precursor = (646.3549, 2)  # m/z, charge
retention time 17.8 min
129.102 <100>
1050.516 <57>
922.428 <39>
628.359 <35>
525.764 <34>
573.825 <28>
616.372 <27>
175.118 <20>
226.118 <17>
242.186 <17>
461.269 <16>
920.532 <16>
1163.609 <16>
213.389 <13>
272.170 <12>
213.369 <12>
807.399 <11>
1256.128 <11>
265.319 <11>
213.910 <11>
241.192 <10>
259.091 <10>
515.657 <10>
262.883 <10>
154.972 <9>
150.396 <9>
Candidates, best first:
* KIKDDSVAYPR [99%]
Modified residues: none; Chemical formula: C57H94N16O18; Precursor mass error: +1.6 ppm; Intensity explained: 37%; Cleavages seen: 6 of 10; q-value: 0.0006; Observed mass: 1290.695 Da; Order not shown by the fragments: D5-Y9
Assignments: 175.12: y1, 242.19: b2, 272.17: y2, 525.76: y9^2, 807.40: y7, 922.43: y8, 1050.52: y9, 1163.61: y10

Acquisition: The sample derives from Maribacter sp. MAR_2009_72. The sample: strain: MAR_2009_72 (DSM 29384); material: cells; medium: HaHa_100V with 0.3 g/L casamino acids; treatment: galactose; dose: 2 g/L; time: harvest at OD600 0.25. Protein digestion was performed with trypsin. The measurements used Q Exactive HF as the mass spectrometer and HCD for fragmentation.